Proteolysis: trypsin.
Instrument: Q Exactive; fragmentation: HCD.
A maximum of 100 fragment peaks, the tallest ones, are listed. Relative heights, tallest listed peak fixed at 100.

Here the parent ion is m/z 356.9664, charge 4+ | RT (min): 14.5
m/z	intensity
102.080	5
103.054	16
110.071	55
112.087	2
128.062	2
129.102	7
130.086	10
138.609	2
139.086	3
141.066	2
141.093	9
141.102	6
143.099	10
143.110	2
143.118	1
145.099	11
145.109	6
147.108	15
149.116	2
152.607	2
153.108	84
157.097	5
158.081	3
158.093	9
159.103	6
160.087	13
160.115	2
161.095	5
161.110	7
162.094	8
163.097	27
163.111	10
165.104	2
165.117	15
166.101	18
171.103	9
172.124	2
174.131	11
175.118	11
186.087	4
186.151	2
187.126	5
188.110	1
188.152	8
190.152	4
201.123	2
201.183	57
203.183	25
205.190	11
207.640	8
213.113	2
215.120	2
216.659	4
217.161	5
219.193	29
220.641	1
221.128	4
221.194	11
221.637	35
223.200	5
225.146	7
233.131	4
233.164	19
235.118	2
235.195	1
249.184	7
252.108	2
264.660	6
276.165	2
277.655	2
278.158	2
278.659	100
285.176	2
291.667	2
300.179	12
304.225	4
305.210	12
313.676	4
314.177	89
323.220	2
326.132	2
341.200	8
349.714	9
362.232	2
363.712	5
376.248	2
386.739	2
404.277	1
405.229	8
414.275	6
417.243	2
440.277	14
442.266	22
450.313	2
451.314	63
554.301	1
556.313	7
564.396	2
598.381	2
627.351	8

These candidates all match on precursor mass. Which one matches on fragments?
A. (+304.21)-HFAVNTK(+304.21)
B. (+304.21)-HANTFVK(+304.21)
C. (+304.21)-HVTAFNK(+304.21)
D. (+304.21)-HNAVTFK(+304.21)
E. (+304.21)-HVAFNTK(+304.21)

Candidate D.

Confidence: fairly confident
Identified fragments: 110.071 Imm-H; 221.637 b1^2; 278.659 b2^2; 305.210 intact tag; 314.177 b3^2; 363.712 b4^2; 405.229 b5-18^2; 414.275 a1; 442.266 b1; 451.314 y1; 556.313 b2; 598.381 y2; 627.351 b3